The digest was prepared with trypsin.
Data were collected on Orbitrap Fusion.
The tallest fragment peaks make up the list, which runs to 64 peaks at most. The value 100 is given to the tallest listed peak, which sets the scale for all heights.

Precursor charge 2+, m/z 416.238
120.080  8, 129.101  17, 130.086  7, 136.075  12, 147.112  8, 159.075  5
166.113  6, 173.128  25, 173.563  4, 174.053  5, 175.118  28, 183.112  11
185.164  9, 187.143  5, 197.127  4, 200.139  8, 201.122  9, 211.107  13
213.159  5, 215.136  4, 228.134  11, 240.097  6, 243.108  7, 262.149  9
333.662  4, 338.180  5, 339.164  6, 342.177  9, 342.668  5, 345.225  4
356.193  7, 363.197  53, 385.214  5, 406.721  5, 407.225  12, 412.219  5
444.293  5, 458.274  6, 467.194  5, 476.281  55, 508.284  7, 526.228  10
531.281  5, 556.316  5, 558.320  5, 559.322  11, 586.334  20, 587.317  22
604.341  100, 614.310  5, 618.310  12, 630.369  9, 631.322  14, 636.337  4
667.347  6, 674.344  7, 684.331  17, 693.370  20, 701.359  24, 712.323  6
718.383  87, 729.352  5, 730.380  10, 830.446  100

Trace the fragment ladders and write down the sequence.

Precursor: m/z 416.238; charge: 2+; neutral mass: 830.461 Da.

y ions read from the C-terminal end; the starting point is water plus a proton (19.018):
y1 175.118: +156.100 = R
y2 262.149: +87.031 = S
y3 363.197: +101.048 = T
y4 476.281: +113.084 = L/I
y5 604.341: +128.060 = Q
y6 718.383: +114.042 = N
Last y -> MH+ (whole peptide): 113.09 = L/I

b ladder, starting at 1.007 for a proton, read from the N-terminus:
b2 228.134: +227.127 = perhaps A + R, or L/I + N, or Q + V (order unknown)
b3 356.193: +128.059 = Q

The matched peptide reads LNQLTSR and has a calculated mass of 830.461 Da. The masses do not tell L from I, so that choice is not read from the ladders.

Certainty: 99%
Peaks accounted for:
175.118 y1
187.143 LT-CO internal
197.127 LT-H2O internal
200.139 a2
211.107 b2-NH3
215.136 LT internal
228.134 b2
243.108 NQ internal
262.149 y2
338.180 b3-H2O
339.164 b3-NH3
356.193 b3
363.197 y3
458.274 y4-H2O
476.281 y4
586.334 y5-H2O
587.317 y5-NH3
604.341 y5
701.359 y6-NH3
718.383 y6